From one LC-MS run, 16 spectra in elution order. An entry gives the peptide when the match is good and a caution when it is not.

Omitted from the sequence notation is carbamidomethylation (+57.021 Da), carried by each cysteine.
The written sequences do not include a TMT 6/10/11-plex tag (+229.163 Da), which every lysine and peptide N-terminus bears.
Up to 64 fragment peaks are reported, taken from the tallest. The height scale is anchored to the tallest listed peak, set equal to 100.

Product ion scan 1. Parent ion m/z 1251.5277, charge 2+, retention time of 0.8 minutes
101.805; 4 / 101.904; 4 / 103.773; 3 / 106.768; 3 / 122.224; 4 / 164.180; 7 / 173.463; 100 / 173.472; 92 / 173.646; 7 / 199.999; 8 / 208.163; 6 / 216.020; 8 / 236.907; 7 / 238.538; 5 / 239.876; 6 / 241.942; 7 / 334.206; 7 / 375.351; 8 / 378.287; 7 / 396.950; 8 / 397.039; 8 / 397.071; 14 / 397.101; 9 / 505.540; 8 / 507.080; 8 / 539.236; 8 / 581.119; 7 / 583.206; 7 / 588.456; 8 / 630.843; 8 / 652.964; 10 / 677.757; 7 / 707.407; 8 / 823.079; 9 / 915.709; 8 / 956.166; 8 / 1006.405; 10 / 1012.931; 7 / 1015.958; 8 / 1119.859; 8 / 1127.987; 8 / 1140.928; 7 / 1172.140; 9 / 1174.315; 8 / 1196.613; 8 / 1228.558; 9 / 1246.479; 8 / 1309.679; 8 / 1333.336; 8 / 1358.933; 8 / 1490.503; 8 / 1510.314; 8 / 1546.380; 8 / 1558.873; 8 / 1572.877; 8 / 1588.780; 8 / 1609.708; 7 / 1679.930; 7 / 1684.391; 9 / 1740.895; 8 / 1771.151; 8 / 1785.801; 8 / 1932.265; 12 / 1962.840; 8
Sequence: unknown

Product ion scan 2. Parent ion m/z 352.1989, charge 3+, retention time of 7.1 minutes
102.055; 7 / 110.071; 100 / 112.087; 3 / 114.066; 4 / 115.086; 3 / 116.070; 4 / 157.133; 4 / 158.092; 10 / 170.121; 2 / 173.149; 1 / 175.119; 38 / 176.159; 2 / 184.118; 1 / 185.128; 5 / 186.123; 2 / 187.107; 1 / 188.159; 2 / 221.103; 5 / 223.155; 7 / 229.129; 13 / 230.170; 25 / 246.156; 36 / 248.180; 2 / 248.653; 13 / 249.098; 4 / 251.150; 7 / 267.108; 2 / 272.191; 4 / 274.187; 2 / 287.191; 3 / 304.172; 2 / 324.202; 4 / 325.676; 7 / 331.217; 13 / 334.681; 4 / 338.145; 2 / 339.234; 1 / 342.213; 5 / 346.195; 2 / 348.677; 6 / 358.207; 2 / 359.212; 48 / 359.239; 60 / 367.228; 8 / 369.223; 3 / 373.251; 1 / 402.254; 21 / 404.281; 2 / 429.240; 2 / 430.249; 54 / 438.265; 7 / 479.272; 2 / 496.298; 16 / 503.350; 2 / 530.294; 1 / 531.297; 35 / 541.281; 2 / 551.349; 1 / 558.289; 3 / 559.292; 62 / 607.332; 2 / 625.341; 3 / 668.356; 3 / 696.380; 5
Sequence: EAEHLAR 0.95
Peak identities:
immonium E: 102.06
immonium H: 110.07
immonium R-NH3: 112.09
internal LA-CO: 157.13
y1-NH3: 158.09
y1: 175.12
internal LA: 185.13
internal HL-CO: 223.16
y2-NH3: 229.13
tag ion: 230.17
y2: 246.16
y4²⁺: 248.65
internal EH-H2O: 249.10
internal HL: 251.15
internal EH: 267.11
y5-H2O²⁺: 304.17
a1: 331.22
internal AEH: 338.15
y3-NH3: 342.21
p-H2O³⁺: 346.20
b4²⁺: 348.68
b1: 359.21
y3: 359.24
a2: 402.25
b2: 430.25
y4-NH3: 479.27
y4: 496.30
a3: 531.30
b3-H2O: 541.28
b3: 559.29
y5-H2O: 607.33
y5: 625.34
y6: 696.38

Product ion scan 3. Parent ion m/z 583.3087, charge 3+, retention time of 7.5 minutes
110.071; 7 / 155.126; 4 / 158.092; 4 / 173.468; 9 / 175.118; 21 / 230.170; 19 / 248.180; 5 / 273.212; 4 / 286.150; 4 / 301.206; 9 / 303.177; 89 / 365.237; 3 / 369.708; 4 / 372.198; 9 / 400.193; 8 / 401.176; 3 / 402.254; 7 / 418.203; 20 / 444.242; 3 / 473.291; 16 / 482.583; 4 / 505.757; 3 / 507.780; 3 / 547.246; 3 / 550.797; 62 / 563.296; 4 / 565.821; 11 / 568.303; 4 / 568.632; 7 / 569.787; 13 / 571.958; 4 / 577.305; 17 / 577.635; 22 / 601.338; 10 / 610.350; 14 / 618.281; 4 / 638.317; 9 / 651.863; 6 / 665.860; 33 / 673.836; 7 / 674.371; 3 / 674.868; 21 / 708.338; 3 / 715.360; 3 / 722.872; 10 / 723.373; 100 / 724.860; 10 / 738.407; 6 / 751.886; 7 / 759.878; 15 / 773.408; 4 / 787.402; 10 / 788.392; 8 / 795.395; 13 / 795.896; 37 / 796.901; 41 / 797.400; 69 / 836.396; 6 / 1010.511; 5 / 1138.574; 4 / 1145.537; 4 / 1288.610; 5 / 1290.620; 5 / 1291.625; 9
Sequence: NGPQSPAEQRAHAR 0.45
Peak identities:
immonium H: 110.07
y1-NH3: 158.09
y1: 175.12
tag ion: 230.17
y6²⁺: 369.71
p-H2O³⁺: 577.31
p-NH3³⁺: 577.64
y5: 610.35
y6: 738.41
b12²⁺: 751.89
b13²⁺: 787.40
b8: 1010.51
b9: 1138.57

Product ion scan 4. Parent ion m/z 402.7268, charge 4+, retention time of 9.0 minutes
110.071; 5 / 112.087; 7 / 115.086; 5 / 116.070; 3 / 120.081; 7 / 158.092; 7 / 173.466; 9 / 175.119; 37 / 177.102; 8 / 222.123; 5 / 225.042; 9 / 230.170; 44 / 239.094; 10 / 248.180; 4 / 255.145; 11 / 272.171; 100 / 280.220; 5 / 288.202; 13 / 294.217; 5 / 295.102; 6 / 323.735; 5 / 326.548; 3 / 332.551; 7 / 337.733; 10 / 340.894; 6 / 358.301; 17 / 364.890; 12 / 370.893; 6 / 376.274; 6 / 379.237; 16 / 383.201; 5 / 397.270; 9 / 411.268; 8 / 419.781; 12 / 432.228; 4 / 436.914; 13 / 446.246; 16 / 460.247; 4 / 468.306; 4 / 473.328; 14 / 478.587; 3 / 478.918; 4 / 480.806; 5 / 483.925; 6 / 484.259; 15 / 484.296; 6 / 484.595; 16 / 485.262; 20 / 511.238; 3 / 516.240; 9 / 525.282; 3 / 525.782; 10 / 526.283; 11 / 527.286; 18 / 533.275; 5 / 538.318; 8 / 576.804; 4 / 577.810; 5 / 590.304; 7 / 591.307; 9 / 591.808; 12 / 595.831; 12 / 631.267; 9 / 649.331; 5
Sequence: KSFRDDEPR 0.85
Peak identities:
immonium R-NH3: 112.09
immonium F: 120.08
y1-NH3: 158.09
y1: 175.12
tag ion: 230.17
y2-NH3: 255.15
y2: 272.17
b1²⁺: 294.22
b4³⁺: 326.55
b2²⁺: 337.73
b5³⁺: 364.89
y3-H2O: 383.20
b3²⁺: 411.27
b7³⁺: 446.25
b4-NH3²⁺: 480.81
y8²⁺: 511.24
y4: 516.24
b5-NH3²⁺: 538.32
b6-NH3²⁺: 595.83
y5: 631.27

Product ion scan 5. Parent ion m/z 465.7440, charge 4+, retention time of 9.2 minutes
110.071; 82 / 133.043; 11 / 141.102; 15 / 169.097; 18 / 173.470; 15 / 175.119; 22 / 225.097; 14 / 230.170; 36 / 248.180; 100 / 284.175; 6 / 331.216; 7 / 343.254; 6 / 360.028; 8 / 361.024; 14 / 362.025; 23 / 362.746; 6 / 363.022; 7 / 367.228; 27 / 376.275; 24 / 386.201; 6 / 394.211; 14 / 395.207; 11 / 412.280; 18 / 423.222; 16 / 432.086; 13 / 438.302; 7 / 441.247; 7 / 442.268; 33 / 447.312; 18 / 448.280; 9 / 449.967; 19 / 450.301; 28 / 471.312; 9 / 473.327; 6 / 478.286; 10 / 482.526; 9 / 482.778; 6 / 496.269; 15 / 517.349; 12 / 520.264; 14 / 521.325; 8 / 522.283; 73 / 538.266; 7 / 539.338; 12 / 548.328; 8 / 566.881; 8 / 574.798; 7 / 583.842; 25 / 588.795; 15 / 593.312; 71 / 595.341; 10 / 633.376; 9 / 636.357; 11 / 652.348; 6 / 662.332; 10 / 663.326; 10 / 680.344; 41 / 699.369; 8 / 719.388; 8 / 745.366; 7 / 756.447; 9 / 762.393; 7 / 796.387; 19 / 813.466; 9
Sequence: not identified

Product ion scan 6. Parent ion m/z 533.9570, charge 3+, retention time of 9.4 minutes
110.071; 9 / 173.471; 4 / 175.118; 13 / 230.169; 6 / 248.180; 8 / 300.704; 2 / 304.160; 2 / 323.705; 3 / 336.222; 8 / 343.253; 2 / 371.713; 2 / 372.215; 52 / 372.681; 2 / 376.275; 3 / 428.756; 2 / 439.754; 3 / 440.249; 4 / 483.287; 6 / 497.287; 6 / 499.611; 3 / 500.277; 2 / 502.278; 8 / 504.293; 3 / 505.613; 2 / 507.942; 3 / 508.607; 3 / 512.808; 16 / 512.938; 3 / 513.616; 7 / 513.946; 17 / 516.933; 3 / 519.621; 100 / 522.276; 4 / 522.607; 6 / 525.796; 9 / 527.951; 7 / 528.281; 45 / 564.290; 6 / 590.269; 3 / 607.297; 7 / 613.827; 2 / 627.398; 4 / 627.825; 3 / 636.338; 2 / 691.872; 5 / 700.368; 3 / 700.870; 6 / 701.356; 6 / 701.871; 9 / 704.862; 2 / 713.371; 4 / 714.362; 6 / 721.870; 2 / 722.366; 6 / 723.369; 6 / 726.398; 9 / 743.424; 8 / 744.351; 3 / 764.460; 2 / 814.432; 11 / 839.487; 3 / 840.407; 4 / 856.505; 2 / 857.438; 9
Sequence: no peptide assigned

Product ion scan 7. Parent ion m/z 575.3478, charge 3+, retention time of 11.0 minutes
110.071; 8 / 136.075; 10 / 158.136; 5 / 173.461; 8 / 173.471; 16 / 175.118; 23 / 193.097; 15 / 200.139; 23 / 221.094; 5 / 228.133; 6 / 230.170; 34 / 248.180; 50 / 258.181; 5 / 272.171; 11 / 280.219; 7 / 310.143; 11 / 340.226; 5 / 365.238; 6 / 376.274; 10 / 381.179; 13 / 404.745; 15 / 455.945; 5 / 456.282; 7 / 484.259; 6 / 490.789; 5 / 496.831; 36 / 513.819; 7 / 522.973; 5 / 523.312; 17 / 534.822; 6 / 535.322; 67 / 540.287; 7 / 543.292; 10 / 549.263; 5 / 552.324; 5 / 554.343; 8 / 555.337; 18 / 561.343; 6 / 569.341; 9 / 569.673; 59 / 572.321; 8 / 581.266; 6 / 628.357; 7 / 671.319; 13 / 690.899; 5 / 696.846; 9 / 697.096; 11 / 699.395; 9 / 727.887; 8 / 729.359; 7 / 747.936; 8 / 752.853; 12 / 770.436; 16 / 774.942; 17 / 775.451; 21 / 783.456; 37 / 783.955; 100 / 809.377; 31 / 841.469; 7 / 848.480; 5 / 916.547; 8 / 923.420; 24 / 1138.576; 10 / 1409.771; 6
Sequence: unassigned

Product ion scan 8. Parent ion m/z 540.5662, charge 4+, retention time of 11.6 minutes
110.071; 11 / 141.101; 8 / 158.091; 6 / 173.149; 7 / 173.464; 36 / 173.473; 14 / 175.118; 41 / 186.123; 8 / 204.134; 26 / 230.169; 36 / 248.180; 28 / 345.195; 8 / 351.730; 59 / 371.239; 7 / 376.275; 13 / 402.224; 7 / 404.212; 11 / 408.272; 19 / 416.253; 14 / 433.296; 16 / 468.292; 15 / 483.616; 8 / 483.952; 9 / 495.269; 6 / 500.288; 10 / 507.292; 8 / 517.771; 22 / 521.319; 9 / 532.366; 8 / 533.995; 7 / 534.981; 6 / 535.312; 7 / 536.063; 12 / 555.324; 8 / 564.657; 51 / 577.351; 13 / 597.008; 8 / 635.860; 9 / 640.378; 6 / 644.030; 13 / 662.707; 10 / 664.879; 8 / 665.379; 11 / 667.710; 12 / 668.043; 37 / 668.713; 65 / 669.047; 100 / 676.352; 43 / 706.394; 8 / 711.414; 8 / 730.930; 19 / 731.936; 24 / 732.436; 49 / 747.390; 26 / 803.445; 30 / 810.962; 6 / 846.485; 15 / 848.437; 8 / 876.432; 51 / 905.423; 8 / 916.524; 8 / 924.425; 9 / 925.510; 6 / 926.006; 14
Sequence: EKDKEMATAPPVR 0.80
Peak identities:
y1-NH3: 158.09
y1: 175.12
y3²⁺: 186.12
tag ion: 230.17
y3: 371.24
b3²⁺: 416.25
y4: 468.29
b6³⁺: 483.62
b6³⁺+i: 483.95
b7³⁺: 507.29
p-H2O⁴⁺: 536.06
b9³⁺: 564.66
b10³⁺: 597.01
y6: 640.38
y10²⁺: 664.88
y10²⁺+i: 665.38
y7: 711.41
b8²⁺: 810.96
b9²⁺: 846.49

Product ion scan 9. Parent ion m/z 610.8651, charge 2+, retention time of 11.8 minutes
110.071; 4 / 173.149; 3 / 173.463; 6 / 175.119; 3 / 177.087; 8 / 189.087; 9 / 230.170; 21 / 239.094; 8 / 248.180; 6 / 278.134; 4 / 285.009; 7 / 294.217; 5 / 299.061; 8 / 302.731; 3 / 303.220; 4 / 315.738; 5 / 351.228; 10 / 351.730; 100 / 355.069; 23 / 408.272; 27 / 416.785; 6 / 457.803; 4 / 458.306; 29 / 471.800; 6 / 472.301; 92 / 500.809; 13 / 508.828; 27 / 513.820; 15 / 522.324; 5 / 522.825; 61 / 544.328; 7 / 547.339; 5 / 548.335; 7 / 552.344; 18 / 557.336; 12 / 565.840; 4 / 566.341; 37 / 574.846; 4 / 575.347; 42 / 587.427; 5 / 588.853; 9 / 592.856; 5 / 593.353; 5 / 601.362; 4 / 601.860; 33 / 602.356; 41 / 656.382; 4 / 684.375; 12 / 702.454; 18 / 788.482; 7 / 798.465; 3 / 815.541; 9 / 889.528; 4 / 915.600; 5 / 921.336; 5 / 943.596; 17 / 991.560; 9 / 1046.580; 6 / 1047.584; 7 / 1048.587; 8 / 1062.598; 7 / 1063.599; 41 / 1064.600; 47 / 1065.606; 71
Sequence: KDLQTSA 0.70
Peak identities:
y2: 177.09
tag ion: 230.17
y3: 278.13
b4²⁺: 472.30
b5-H2O²⁺: 513.82
b5²⁺: 522.83
b6-H2O²⁺: 557.34
b6²⁺: 566.34
b1: 587.43
p-H2O²⁺: 601.86
p-NH3²⁺: 602.36
b2: 702.45
b3: 815.54
a4: 915.60
b4: 943.60

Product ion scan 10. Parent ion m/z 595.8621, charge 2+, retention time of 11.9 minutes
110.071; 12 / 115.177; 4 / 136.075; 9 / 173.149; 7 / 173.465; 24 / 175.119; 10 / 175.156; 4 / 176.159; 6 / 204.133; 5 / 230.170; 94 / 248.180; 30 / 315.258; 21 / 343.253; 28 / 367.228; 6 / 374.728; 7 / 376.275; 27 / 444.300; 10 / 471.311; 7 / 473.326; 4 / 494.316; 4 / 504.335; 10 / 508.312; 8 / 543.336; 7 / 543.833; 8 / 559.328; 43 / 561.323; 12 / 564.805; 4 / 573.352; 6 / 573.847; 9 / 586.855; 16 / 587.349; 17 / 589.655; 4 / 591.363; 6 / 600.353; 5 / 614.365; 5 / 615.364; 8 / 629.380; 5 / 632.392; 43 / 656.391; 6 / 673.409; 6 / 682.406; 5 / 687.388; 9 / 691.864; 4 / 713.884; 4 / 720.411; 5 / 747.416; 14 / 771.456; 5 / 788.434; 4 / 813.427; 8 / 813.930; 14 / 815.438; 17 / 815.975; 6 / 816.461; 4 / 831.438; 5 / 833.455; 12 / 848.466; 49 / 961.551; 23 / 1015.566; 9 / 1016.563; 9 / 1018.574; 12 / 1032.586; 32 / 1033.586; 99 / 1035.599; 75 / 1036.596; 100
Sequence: ITDANAK 0.45
Peak identities:
tag ion: 230.17
a1: 315.26
b1: 343.25
y1: 376.28
b2: 444.30
b3: 559.33
p-H2O²⁺: 586.86
p-NH3²⁺: 587.35
y4-NH3: 615.36
y4: 632.39
y5: 747.42
b6: 815.44
y6-NH3: 831.44
y6: 848.47

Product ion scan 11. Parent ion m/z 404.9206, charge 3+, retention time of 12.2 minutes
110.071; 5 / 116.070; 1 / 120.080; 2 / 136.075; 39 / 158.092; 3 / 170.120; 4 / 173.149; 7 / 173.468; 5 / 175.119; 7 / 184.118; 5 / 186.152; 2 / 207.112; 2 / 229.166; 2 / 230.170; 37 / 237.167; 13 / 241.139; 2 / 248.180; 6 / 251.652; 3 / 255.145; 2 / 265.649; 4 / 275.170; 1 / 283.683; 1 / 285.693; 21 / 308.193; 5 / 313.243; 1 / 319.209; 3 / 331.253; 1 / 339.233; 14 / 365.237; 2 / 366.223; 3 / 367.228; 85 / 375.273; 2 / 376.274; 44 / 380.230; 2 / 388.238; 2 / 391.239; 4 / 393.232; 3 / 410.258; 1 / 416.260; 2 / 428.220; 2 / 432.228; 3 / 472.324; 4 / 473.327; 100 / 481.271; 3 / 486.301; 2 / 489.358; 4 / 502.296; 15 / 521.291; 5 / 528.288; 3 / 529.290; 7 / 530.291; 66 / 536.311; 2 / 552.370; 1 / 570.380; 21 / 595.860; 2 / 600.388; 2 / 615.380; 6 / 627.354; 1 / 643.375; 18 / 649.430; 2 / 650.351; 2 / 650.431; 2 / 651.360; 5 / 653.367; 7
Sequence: no confident match

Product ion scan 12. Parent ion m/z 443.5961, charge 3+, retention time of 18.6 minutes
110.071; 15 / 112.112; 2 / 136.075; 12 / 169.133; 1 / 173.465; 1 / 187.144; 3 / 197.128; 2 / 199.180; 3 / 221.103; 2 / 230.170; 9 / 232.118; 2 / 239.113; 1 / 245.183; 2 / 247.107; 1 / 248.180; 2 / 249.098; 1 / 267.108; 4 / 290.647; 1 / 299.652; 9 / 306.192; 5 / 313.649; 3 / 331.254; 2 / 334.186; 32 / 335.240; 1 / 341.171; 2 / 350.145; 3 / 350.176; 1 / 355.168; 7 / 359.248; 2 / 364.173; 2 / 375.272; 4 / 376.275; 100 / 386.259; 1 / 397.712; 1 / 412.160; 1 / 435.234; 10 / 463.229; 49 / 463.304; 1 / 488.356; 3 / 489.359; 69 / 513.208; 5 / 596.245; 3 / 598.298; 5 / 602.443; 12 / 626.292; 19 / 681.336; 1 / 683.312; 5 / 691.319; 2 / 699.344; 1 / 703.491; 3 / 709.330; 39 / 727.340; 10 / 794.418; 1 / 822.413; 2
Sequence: not identified

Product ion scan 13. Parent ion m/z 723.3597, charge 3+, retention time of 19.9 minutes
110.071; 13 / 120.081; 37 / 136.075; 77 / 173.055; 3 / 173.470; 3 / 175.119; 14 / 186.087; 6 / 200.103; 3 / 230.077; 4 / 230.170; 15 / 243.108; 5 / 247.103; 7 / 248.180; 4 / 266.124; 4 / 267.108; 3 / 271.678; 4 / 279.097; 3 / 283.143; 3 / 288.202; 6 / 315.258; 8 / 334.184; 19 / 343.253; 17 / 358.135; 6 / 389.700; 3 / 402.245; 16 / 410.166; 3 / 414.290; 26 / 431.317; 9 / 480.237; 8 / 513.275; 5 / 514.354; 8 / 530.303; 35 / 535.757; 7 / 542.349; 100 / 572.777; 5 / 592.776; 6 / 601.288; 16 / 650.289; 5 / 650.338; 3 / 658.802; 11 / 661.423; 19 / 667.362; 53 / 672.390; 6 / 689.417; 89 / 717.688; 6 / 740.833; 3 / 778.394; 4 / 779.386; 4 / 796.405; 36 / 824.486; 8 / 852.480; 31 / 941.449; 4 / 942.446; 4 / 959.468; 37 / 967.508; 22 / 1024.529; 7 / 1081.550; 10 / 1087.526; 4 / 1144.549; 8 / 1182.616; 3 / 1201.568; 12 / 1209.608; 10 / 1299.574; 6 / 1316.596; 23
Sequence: unknown

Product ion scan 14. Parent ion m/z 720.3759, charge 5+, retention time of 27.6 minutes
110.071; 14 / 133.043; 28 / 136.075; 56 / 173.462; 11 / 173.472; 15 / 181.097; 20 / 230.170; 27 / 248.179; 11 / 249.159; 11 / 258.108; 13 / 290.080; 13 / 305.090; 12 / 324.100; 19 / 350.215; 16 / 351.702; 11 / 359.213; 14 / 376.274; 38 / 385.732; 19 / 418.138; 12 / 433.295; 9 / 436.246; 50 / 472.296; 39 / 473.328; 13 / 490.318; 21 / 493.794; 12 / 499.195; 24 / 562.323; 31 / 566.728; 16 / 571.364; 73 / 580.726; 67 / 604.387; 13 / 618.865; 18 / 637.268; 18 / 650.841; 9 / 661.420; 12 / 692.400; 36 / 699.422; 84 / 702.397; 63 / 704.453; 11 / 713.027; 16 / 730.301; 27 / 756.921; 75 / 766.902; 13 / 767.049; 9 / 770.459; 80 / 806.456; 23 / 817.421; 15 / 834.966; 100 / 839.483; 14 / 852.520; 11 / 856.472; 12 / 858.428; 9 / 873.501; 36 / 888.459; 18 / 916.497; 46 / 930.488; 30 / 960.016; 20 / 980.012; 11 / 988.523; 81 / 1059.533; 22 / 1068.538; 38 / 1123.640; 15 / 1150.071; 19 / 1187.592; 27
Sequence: unidentified

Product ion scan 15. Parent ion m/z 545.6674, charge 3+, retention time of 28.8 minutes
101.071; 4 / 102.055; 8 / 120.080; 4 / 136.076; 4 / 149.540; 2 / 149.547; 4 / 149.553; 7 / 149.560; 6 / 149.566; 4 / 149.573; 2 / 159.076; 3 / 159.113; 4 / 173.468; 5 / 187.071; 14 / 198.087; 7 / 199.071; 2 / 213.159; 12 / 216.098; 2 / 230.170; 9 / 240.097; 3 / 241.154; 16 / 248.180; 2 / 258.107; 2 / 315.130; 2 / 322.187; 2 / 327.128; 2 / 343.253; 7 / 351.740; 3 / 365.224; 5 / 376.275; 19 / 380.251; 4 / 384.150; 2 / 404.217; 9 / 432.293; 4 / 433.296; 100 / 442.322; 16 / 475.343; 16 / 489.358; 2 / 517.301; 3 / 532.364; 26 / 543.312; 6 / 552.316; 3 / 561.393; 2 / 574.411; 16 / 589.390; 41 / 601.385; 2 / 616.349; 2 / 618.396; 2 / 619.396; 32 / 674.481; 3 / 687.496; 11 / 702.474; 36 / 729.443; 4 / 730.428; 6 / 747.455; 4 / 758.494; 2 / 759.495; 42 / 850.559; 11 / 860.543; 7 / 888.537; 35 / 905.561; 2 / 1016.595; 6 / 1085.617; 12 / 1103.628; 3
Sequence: unassigned

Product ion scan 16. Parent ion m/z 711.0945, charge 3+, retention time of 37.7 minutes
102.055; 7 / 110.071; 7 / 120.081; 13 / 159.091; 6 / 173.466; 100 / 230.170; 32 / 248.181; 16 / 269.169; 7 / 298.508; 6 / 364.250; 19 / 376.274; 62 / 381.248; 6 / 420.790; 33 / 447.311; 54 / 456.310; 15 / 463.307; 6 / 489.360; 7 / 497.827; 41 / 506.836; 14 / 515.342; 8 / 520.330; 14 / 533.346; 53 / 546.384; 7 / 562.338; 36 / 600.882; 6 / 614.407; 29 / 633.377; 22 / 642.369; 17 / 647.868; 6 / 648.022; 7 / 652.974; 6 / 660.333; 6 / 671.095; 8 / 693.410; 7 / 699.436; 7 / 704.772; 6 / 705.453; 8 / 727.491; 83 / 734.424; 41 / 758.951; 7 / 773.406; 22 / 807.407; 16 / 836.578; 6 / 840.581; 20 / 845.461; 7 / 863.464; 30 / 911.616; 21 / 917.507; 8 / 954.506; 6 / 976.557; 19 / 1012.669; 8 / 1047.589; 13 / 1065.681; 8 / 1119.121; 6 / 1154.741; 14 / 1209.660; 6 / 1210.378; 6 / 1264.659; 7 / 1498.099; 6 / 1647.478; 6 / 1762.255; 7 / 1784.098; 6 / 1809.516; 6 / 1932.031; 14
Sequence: no confident match

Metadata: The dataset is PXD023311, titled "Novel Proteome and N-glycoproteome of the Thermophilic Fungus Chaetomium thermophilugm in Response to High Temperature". Organism: Thermochaetoides thermophila. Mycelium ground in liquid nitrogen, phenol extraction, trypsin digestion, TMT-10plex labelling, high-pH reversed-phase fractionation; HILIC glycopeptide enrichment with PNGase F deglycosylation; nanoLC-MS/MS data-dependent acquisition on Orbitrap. The peptides come from proteins digested with trypsin. Fragment spectra were generated by HCD and measured on Q Exactive Plus.